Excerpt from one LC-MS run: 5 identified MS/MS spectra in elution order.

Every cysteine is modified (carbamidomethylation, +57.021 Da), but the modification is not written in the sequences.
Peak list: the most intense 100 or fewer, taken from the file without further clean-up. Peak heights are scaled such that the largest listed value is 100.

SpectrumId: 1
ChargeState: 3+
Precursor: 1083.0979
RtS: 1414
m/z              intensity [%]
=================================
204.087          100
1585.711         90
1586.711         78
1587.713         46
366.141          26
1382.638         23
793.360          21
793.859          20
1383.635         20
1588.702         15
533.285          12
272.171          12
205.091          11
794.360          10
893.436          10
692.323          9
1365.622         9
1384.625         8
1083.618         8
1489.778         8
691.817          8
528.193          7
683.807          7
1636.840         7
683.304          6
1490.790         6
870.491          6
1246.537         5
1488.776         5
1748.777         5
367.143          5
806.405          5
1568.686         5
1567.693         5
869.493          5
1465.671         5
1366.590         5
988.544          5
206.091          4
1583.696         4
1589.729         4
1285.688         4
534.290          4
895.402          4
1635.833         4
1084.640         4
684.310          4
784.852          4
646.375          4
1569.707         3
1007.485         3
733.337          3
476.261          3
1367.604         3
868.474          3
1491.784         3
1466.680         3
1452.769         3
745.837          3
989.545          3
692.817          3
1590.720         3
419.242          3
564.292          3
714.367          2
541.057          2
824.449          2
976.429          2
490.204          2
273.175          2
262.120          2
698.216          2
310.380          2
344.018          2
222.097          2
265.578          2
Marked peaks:
- 272.171: y2 +PR
- 419.242: y3 +F
- 476.261: y4 +G
- 533.285: y5 +G
- 646.375: y6 +L
- 806.405: y7 +C
- 893.436: y8 +S
- 1007.485: y9 +N
- 262.120: b2 +FN
- 490.204: b4 +NN
- 204.087: oxonium HexNAc
- 366.141: oxonium HexHexNAc
- 528.193: oxonium Hex2HexNAc
- 691.817: Y0(2+)
- 793.360: Y1(2+)
- 1382.638: Y0
- 1585.711: Y1
- 205.091: oxonium HexNAc 13C
- 273.175: y2 13C
- 367.143: oxonium HexHexNAc 13C
- 534.290: y5 13C
- 692.323: Y0(2+) 13C
- 793.859: Y1(2+) 13C
- 794.360: Y1(2+) 13C2
- 1383.635: Y0 13C
- 1586.711: Y1 13C
- 1587.713: Y1 13C2
ID: FNNNSCLGGFPR with an N-glycan of composition HexNAc2Hex9 (+1864.634 Da) (unlocalised)
Match confidence: high, 90%

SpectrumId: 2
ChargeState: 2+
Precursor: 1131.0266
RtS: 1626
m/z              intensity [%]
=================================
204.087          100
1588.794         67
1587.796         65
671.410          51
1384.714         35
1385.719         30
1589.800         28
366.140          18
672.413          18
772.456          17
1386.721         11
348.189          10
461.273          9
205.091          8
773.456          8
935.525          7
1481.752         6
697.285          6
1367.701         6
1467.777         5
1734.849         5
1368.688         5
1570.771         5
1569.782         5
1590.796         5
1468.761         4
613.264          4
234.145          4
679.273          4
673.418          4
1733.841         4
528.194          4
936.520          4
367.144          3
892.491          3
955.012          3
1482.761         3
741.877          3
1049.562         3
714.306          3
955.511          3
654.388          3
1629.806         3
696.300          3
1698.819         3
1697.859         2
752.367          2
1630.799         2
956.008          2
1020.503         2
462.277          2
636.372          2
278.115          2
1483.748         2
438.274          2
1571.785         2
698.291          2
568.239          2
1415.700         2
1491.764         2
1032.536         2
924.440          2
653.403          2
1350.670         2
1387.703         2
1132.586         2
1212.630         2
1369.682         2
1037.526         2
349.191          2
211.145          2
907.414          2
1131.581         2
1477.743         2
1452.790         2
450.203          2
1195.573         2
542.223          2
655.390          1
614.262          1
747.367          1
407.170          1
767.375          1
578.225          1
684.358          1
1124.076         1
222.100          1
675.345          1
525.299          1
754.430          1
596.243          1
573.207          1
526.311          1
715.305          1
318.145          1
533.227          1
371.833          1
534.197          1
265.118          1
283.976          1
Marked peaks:
- 234.145: y2 +SK
- 348.189: y3 +N
- 461.273: y4 +I
- 671.410: y6 +PI
- 772.456: y7 +T
- 935.525: y8 +Y
- 1049.562: y9 +N
- 1212.630: y10 +Y
- 450.203: b4
- 613.264: b5 +Y
- 714.306: b6 +T
- 924.440: b8 +PI
- 1037.526: b9 +I
- 653.403: y6-18
- 654.388: y6-17
- 1032.536: y9-17
- 318.145: b3-18
- 596.243: b5-17
- 696.300: b6-18
- 697.285: b6-17
- 907.414: b8-17
- 1020.503: b9-17
- 204.087: oxonium HexNAc
- 366.140: oxonium HexHexNAc
- 528.194: oxonium Hex2HexNAc
- 1384.714: Y0
- 1587.796: Y1
- 1733.841: Y1+Fuc
- 211.145: internal-PI
- 265.118: internal-TY
- 278.115: internal-YN
- 438.274: internal-PIIN
- 542.223: internal-TYNY
- 205.091: oxonium HexNAc 13C
- 349.191: y3 13C
- 367.144: oxonium HexHexNAc 13C
- 462.277: y4 13C
- 614.262: b5 13C
- 655.390: y6-17 13C
- 672.413: y6 13C
- 673.418: y6 13C2
- 698.291: b6-17 13C
- 715.305: b6 13C
- 773.456: y7 13C
- 936.520: y8 13C
- 1385.719: Y0 13C
- 1386.721: Y0 13C2
- 1588.794: Y1 13C
- 1589.800: Y1 13C2
- 1590.796: Y1 13C3
- 1734.849: Y1+Fuc 13C
ID: ATYN[+876.3223]YTPIINSK
Match confidence: high, 90%

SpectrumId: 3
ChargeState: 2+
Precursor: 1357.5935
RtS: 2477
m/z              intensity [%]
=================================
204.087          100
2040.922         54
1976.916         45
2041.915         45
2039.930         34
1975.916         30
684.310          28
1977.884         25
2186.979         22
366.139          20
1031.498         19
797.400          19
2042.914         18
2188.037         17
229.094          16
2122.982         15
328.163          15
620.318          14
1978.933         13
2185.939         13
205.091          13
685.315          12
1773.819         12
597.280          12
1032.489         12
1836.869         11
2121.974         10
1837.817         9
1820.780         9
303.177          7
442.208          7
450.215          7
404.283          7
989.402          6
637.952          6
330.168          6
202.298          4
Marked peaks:
- 303.177: y2 +QR
- 450.215: y3 +M[+15.9949]
- 597.280: y4 +F
- 684.310: y5 +S
- 797.400: y6 +L
- 1031.498: y8 +SF
- 229.094: b2 +NN
- 328.163: b3 +V
- 442.208: b4 +N
- 620.318: y5-64
- 204.087: oxonium HexNAc
- 366.139: oxonium HexHexNAc
- 1836.869: Y0
- 2039.930: Y1
- 2185.939: Y1+Fuc
- 205.091: oxonium HexNAc 13C
- 685.315: y5 13C
- 2040.922: Y1 13C
- 2041.915: Y1 13C2
- 2042.914: Y1 13C3
ID: NNVNSNYSFLSFM[+15.9949]QR with an N-glycan of about 876 Da, composition not settled, taking the precursor as the M+1 isotope peak
Match confidence: high, 90%

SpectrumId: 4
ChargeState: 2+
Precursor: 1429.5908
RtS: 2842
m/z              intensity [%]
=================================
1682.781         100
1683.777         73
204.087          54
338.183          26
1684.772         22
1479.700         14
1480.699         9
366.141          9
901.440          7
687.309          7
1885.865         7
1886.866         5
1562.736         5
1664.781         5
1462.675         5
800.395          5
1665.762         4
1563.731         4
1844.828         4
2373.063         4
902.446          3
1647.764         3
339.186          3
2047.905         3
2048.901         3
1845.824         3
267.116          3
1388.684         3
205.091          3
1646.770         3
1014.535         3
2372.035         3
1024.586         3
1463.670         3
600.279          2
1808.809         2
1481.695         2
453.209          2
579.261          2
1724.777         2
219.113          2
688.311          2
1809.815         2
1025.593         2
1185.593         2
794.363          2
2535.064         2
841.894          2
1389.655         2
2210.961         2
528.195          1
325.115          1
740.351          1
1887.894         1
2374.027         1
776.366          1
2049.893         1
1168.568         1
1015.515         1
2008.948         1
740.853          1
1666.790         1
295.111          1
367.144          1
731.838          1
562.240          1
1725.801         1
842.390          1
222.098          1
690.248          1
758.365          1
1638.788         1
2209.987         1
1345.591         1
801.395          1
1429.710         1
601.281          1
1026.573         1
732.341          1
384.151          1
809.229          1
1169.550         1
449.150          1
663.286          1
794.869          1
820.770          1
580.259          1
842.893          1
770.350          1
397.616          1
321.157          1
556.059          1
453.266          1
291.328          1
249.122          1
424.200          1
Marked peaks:
- 338.183: y2 +YR
- 453.209: y3 +D
- 600.279: y4 +F
- 687.309: y5 +S
- 800.395: y6 +L
- 901.440: y7 +T
- 1014.535: y8 +L
- 1185.593: y10 +GN
- 295.111: b2 +YM
- 579.261: b5 +GNL
- 1168.568: y10-17
- 562.240: b5-17
- 776.366: b7-17
- 267.116: a2
- 204.087: oxonium HexNAc
- 366.141: oxonium HexHexNAc
- 528.195: oxonium Hex2HexNAc
- 740.351: Y0(2+)
- 841.894: Y1(2+)
- 1479.700: Y0
- 1682.781: Y1
- 1885.865: Y2
- 2047.905: Y3
- 2372.035: Y5
- 205.091: oxonium HexNAc 13C
- 339.186: y2 13C
- 367.144: oxonium HexHexNAc 13C
- 580.259: b5 13C
- 601.281: y4 13C
- 688.311: y5 13C
- 740.853: Y0(2+) 13C
- 801.395: y6 13C
- 842.390: Y1(2+) 13C
- 842.893: Y1(2+) 13C2
- 902.446: y7 13C
- 1480.699: Y0 13C
- 1481.695: Y0 13C2
- 1683.777: Y1 13C
- 1684.772: Y1 13C2
- 1886.866: Y2 13C
- 2048.901: Y3 13C
- 2049.893: Y3 13C2
ID: YMGN[+1378.4757]LTLSFDYR
Match confidence: high, 90%

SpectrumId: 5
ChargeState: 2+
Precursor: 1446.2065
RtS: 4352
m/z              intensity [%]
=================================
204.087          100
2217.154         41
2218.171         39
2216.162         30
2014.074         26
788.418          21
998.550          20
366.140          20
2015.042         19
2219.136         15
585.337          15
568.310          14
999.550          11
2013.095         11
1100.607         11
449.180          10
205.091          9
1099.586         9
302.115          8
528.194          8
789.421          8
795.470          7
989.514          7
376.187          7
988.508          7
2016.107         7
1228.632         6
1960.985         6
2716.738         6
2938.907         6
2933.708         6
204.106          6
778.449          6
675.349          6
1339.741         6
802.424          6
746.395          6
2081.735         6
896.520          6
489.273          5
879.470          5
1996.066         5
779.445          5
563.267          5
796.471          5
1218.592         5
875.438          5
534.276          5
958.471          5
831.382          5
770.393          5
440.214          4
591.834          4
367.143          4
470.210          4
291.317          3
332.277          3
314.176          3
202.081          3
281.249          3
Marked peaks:
- 585.337: y5
- 795.470: y7 +PL
- 896.520: y8 +T
- 302.115: b2 +WD
- 449.180: b3 +F
- 675.349: b5 +LL
- 746.395: b6 +A
- 875.438: b7 +E
- 988.508: b8 +L
- 1218.592: b10 +ET
- 568.310: y5-17
- 778.449: y7-17
- 204.087: oxonium HexNAc
- 366.140: oxonium HexHexNAc
- 528.194: oxonium Hex2HexNAc
- 2013.095: Y0
- 2216.162: Y1
- 376.187: internal-DFL
- 489.273: internal-DFLL
- 205.091: oxonium HexNAc 13C
- 367.143: oxonium HexHexNAc 13C
- 779.445: y7-17 13C
- 796.471: y7 13C
- 989.514: b8 13C
- 2217.154: Y1 13C
- 2218.171: Y1 13C2
ID: WDFLLAELETPLPLNNK with an N-glycan of about 876 Da, composition not settled, taking the precursor as the M+2 isotope peak
Match confidence: high, 90%

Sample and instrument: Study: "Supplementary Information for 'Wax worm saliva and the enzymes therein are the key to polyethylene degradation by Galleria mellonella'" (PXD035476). Material from Galleria mellonella was analysed. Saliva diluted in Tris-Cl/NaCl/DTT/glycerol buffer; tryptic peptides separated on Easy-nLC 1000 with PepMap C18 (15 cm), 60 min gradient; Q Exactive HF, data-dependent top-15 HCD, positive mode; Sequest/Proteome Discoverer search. Digest: trypsin. Mass spectrometer used: Q Exactive HF.